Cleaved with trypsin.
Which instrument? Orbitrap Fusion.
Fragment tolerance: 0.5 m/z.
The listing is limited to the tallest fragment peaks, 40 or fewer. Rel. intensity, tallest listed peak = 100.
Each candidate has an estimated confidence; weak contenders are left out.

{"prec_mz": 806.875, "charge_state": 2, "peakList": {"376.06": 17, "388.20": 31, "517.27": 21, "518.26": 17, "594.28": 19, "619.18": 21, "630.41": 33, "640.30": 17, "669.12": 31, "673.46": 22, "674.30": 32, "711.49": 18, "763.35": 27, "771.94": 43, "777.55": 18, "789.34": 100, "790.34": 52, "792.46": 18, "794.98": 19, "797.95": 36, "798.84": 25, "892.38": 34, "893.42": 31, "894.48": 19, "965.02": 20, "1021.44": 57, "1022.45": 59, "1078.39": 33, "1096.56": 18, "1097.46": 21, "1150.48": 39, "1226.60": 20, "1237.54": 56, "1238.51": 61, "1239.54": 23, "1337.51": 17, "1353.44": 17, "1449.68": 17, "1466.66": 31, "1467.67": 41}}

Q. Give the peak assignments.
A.
388.20: y3
517.27: y4
630.41: y5
777.55: y6
892.38: y7
1021.44: y8
1150.48: y9
1237.54: y10
619.18: y10(2+)
669.12: y11(2+)
376.06: b3
1096.56: b9
1353.44: b11
1466.66: b12
1078.39: b9-18
797.95: prec-18(2+)

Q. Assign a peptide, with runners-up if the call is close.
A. EFVSEEDM(ox)IEQIK
Reliability: 99%